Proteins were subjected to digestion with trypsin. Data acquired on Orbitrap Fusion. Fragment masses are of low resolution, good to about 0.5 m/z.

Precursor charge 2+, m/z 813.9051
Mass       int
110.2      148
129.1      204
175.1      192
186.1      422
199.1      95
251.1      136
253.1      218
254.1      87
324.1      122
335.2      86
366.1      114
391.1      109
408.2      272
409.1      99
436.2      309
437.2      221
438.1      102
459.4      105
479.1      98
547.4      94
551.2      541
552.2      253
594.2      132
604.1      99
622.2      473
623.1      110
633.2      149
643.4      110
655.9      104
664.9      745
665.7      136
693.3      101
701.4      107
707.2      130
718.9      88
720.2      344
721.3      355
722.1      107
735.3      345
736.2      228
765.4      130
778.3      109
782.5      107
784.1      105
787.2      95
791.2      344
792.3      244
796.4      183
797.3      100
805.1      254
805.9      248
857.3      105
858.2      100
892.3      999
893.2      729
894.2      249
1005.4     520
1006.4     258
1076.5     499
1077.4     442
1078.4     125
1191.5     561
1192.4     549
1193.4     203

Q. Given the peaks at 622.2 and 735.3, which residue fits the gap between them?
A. Measured gap 113.1 versus residue mass 113.1: a match to leucine or isoleucine (L/I).

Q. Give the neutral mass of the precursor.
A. 1625.796 Da, from (m/z − 1.00728) × 2.

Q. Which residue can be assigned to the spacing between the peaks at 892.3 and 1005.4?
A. With a residue mass of 113.1, leucine or isoleucine (L/I) matches the gap of 113.1.

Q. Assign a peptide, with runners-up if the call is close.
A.
#1 ANLHDAITASAQVC(+57.02)R	0.99

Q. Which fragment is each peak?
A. {"y8": 892.3, "y12 2+": 664.9, "y8 M+1": 893.2, "y11": 1191.5, "b5": 551.2, "y9": 1005.4, "y10": 1076.5, "b6": 622.2, "b2": 186.1, "y13 2+": 721.3, "b7": 735.3, "y6": 720.2, "y7": 791.2, "b4": 436.2, "a4": 408.2, "y9 M+1": 1006.4, "prec-H2O 2+": 805.1, "b5 M+1": 552.2, "y1": 175.1, "y5": 633.2, "a6": 594.2, "a7": 707.2, "b6 M+1": 623.1, "y14 2+": 778.3}

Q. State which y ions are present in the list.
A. y1, y5, y6, y7, y8, y9, y10, y11, y12, y13 and y14.